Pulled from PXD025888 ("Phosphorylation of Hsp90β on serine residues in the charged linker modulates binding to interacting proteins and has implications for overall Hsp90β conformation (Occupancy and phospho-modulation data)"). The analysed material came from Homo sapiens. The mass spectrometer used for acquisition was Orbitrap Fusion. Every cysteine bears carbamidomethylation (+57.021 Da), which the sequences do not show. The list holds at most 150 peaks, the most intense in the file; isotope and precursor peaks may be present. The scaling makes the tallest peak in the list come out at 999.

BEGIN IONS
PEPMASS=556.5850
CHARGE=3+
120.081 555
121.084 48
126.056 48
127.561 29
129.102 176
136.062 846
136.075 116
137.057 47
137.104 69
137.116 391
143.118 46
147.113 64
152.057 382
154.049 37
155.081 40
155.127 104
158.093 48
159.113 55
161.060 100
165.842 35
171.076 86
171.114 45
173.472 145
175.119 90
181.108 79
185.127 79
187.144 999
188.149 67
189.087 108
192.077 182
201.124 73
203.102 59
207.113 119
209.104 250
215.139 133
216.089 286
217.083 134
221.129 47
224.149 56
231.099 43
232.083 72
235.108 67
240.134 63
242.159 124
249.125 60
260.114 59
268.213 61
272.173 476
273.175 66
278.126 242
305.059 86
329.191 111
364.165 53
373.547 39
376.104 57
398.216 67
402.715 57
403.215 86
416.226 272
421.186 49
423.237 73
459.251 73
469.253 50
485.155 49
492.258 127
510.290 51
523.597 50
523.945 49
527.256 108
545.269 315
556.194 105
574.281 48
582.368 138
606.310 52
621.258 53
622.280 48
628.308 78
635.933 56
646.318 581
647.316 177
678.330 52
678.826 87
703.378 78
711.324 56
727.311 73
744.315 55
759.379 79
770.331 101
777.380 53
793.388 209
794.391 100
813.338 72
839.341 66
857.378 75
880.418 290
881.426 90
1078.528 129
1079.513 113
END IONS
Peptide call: TIAHS[+79.9663]PTSFTESSSK[+8.0142] [very strong, 99%]
Modified residues: phosphorylation on S5 and a heavy SILAC label on K15 | Molecular formula: C61[13C]6H107N16[15N]2O29P | Intensity explained: 54% | Cleavages seen: 11 of 14 | From protein: Histone-lysine N-methyltransferase 2A (KMT2A, Q03164) | Residues: 2094-2108 | Taxon: Homo sapiens
Assigned peaks: 120.081 imm F; 121.084 imm F 13C; 137.116 y1-18; 155.127 y1; 171.076 int(TS-18); 181.108 int(AH-28); 185.127 int(IA); 187.144 a2; 188.149 a2 13C; 189.087 int(TS); 203.102 int(TE-28); 207.113 int(SF-28); 209.104 int(AH); 215.139 b2; 217.083 int(ES); 221.129 int(FT-28); 224.149 y2-18; 231.099 int(TE); 235.108 int(SF); 242.159 y2; 249.125 int(FT); 329.191 y3; 376.104 int(AHS[+79.9663]); 398.216 y4-18; 416.226 y4; 423.237 b4; 492.258 b5-98; 527.256 y5-18; 545.269 y5; 574.281 y11-98^2; 628.308 y6-18; 646.318 y6; 647.316 y6 13C; 678.330 y13-98^2; 727.311 y13^2; 770.331 b7-18; 777.380 b8-98; 793.388 y7; 794.391 y7 13C; 880.418 y8; 881.426 y8 13C; 1078.528 y10